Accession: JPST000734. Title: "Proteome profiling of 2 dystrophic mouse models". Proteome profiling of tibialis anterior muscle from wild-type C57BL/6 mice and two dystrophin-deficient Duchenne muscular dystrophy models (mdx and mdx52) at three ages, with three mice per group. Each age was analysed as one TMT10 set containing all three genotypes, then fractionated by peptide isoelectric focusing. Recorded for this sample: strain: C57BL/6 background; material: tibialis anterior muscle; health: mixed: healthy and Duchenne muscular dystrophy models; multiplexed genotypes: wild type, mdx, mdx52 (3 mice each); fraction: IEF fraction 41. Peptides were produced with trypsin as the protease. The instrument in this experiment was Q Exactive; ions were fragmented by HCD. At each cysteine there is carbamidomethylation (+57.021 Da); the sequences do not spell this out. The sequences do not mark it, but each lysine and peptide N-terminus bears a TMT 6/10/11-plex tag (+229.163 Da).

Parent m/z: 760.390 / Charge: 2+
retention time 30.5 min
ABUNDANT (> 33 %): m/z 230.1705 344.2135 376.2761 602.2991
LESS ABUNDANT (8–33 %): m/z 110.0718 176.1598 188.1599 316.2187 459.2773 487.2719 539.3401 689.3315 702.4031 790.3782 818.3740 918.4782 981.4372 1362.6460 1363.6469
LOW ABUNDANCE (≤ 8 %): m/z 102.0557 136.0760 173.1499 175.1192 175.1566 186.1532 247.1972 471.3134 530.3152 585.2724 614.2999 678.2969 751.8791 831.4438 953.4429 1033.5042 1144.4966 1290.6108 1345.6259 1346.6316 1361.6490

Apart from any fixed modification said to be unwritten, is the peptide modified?
Yes, it bears methylation on E2.

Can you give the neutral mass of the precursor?
The expression (m/z − 1.00728) × 2 evaluates to 1518.765 Da.

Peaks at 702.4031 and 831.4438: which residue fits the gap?
The two peaks differ by 129.0407; this matches glutamate (E), residue mass 129.0426.

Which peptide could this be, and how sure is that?
NE[+14.0157]DSEYYK
Conf.: fairly confident, 90%
Other contenders: -

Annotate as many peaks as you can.
- 376.28: y1
- 539.34: y2
- 702.40: y3
- 831.44: y4
- 918.48: y5
- 1033.50: y6
- 344.21: b1
- 487.27: b2
- 602.30: b3
- 689.33: b4
- 818.37: b5
- 981.44: b6
- 1144.50: b7
- 585.27: b3-NH3
- 316.22: a1
- 459.28: a2
- 790.38: a5
- 953.44: a6
- 751.88: precursor-NH3++
- 102.06: imm E
- 136.08: imm Y
- 230.17: whole tag

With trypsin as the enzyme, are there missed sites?
Missed sites: 0.

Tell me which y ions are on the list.
y1, y2, y3, y4, y5 and y6.

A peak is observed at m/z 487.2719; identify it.
At m/z 487.2719: b2, corresponding to the first 2 residues (NE), charge 1+.